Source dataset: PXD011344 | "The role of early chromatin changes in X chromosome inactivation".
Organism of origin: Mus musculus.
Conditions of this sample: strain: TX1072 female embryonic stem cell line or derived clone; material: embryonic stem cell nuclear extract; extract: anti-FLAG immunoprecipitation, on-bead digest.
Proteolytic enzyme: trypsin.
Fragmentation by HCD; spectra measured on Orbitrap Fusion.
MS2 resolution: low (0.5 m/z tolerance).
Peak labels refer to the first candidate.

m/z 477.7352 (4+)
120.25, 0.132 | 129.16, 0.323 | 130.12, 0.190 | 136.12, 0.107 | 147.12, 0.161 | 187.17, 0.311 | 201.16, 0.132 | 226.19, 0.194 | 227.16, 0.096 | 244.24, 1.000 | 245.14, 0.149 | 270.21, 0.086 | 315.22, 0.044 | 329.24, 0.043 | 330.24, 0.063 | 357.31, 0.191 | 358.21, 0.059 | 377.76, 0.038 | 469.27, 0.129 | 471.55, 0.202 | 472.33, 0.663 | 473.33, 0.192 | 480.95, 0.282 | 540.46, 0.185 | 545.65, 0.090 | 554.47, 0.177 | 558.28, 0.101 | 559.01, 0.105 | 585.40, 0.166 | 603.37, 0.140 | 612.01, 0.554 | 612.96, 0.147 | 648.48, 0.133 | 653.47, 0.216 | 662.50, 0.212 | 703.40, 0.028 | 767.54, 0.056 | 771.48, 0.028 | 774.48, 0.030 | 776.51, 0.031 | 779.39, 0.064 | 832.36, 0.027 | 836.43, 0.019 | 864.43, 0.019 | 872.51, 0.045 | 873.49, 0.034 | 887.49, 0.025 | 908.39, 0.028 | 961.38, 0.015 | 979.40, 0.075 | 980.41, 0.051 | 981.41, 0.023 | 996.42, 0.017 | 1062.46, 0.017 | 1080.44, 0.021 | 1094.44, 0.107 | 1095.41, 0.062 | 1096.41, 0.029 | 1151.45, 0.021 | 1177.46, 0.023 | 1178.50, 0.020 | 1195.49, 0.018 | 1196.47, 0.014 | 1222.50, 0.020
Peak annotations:
244.24 → y2
472.33 → y4
612.01 → b10^2
129.16 → y1-H2O
480.95 → b8^2
653.47 → b11-H2O^2
662.50 → b11^2
226.19 → b2-H2O or y2-H2O
473.33 → y4 M+1
357.31 → y3
554.47 → b9^2
585.40 → y5
147.12 → y1
120.25 → imm F
558.28 → b5-NH3
358.21 → y3 M+1
767.54 → b13-H2O^2
872.51 → b15-H2O^2
315.22 → b3
776.51 → b13^2
1222.50 → b10
Candidate sequences:
1. KDAEMDRNFDTLDLPK | secure
Molecular formula: C81H130N22O29S
Monoisotopic mass: 1906.9095 Da
Precursor error: +1.2 ppm
Share of listed intensity explained: 60%
Bonds covered: 9 of 15
From protein: Splicing regulator ARVCF (Arvcf, P98203)
Measured neutral mass: 1906.912 Da
Residues the ladder does not order: K1-A3, E4-N8